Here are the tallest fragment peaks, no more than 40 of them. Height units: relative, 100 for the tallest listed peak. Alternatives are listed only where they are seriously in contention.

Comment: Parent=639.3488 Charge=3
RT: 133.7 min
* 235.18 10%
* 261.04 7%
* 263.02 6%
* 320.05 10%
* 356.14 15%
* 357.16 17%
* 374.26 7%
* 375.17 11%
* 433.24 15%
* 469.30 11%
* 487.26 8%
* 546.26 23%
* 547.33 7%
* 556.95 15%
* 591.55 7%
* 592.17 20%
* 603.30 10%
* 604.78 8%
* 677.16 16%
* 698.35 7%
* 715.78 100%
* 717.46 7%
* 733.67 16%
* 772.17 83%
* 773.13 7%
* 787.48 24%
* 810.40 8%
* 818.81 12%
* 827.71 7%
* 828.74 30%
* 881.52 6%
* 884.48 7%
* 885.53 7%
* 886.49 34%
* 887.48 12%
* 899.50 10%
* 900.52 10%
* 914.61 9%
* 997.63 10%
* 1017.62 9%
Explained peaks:
261.04,y3
263.02,b2
320.05,b3
356.14,y4-H2O
357.16,y4-NH3
374.26,y4
433.24,b4
469.30,y5-H2O
487.26,y5
546.26,b5
547.33,b5 M+1
603.30,b6
698.35,b7-H2O
715.78,b14²⁺
772.17,b15²⁺
787.48,b8
828.74,b16²⁺
886.49,b9
887.48,b9 M+1
899.50,y9
1017.62,b10
Best match: DFGLIGLAVMGQNLILNGA
Probability correct: 0.99
Formula: C86H142N22O25S | Precursor mass error: +0.4 ppm | Explained intensity: 70% | Bond coverage: 11 of 18 | Protein's organism: Schizosaccharomyces pombe | Observed mass: 1915.025 Da

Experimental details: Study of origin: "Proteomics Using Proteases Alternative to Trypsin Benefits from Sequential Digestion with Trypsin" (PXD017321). Sample from Schizosaccharomyces pombe OY26. Sample conditions: strain: oy26; material: whole cell lysate; extract: in-gel digest with AspN. The digestion used Asp-N. Spectra were acquired by CID fragmentation; the instrument was LTQ Orbitrap Elite. Fragments were measured at unit resolution, so match them within 0.5 m/z.